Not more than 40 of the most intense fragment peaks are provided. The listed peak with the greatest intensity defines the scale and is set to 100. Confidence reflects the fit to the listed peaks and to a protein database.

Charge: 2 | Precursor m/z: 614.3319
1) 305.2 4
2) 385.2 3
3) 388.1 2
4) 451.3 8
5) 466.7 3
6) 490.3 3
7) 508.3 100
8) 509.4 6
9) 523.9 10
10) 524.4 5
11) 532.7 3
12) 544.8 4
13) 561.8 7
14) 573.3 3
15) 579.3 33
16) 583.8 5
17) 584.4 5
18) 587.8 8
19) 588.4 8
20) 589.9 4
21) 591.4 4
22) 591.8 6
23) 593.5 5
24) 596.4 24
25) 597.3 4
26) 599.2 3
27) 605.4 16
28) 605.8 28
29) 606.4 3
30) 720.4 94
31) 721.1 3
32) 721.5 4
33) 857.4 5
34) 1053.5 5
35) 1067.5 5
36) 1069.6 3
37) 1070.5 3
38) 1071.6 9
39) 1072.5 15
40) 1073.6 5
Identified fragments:
490.3 y4-H2O
508.3 y4
509.4 y4 isotope
588.4 b2-NH3
720.4 b3
857.4 b4
1053.5 b6
ID: [TMTpro]-NWDHPVR (prob. 98%)
PTMs: a TMTpro tag on the N-terminus | Molecular formula: C49[13C]7H83N15[15N]2O14 | Mass error: +0.9 ppm | Bond coverage: 3 of 6 | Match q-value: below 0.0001

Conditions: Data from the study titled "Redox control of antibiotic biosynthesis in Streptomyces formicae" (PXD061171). Source organism: Streptomyces formicae. Digestion: trypsin. Note that the data were acquired on Orbitrap Eclipse with CID fragmentation. The fragment scans are low resolution (about ±0.5 m/z).